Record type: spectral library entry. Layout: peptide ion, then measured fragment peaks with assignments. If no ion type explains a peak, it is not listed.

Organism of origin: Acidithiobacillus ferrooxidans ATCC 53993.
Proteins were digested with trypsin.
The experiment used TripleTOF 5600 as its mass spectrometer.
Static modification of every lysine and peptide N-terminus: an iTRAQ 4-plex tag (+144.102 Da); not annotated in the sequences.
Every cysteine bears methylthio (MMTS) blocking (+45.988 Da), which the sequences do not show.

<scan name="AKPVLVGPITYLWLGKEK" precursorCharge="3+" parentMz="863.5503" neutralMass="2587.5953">
<ions>
<p x="291.22" abundance="42" assignment="y1"/>
<p x="399.28" abundance="32" assignment="b5 2+"/>
<p x="420.25" abundance="16" assignment="y2"/>
<p x="463.23" abundance="21" assignment="internal-YLW"/>
<p x="488.34" abundance="62" assignment="b2"/>
<p x="684.46" abundance="23" assignment="b4"/>
<p x="692.45" abundance="20" assignment="y3"/>
<p x="749.47" abundance="100" assignment="y4"/>
<p x="797.55" abundance="91" assignment="b5"/>
<p x="896.61" abundance="47" assignment="b6"/>
<p x="953.63" abundance="32" assignment="b7"/>
<p x="1048.64" abundance="82" assignment="y6"/>
<p x="1135.78" abundance="18" assignment="a9"/>
<p x="1161.74" abundance="49" assignment="y7"/>
<p x="1163.75" abundance="22" assignment="b9"/>
<p x="1246.81" abundance="41" assignment="b10-H2O"/>
<p x="1324.81" abundance="24" assignment="y8"/>
<p x="1425.84" abundance="31" assignment="y9"/>
</ions>
</scan>
Chance of being right: 99%

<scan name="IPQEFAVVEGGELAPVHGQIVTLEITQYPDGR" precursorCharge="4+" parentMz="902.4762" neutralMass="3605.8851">
<ions>
<p x="110.07" abundance="17" assignment="immonium H"/>
<p x="120.08" abundance="16" assignment="immonium F"/>
<p x="145.11" abundance="16" assignment="intact tag"/>
<p x="226.12" abundance="19" assignment="internal-PQ"/>
<p x="232.14" abundance="52" assignment="y2"/>
<p x="323.14" abundance="15" assignment="internal-HGQ"/>
<p x="355.16" abundance="42" assignment="internal-PQE"/>
<p x="427.19" abundance="26" assignment="y4-NH3"/>
<p x="444.22" abundance="34" assignment="y4"/>
<p x="483.30" abundance="22" assignment="b3"/>
<p x="502.23" abundance="27" assignment="internal-PQEF"/>
<p x="519.26" abundance="25" assignment="internal-PVHGQ"/>
<p x="573.27" abundance="26" assignment="internal-PQEFA"/>
<p x="607.28" abundance="44" assignment="y5"/>
<p x="612.35" abundance="49" assignment="b4"/>
<p x="632.35" abundance="16" assignment="internal-PVHGQI"/>
<p x="735.34" abundance="23" assignment="y6"/>
<p x="759.41" abundance="41" assignment="b5"/>
<p x="830.45" abundance="100" assignment="b6"/>
<p x="836.39" abundance="56" assignment="y7"/>
<p x="929.52" abundance="59" assignment="b7"/>
<p x="949.47" abundance="42" assignment="y8"/>
<p x="1078.51" abundance="25" assignment="y9"/>
<p x="1191.59" abundance="14" assignment="y10"/>
<p x="1292.65" abundance="28" assignment="y11"/>
<p x="1391.71" abundance="27" assignment="y12"/>
<p x="1400.72" abundance="12" assignment="b12"/>
<p x="1504.78" abundance="10" assignment="y13"/>
<p x="1632.85" abundance="9" assignment="y14"/>
<p x="1689.88" abundance="33" assignment="y15"/>
</ions>
</scan>
Chance of being right: 99%

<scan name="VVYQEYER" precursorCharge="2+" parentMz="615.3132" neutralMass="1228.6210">
<ions>
<p x="136.08" abundance="16" assignment="immonium Y"/>
<p x="175.12" abundance="21" assignment="y1"/>
<p x="216.18" abundance="11" assignment="a1"/>
<p x="244.18" abundance="27" assignment="b1"/>
<p x="343.25" abundance="17" assignment="b2"/>
<p x="450.20" abundance="10" assignment="y3-NH3"/>
<p x="506.31" abundance="16" assignment="b3"/>
<p x="596.28" abundance="12" assignment="y4"/>
<p x="707.31" abundance="6" assignment="y5-NH3"/>
<p x="724.34" abundance="20" assignment="y5"/>
<p x="763.41" abundance="21" assignment="b5"/>
<p x="887.40" abundance="69" assignment="y6"/>
<p x="986.47" abundance="100" assignment="y7"/>
</ions>
</scan>
Chance of being right: 99%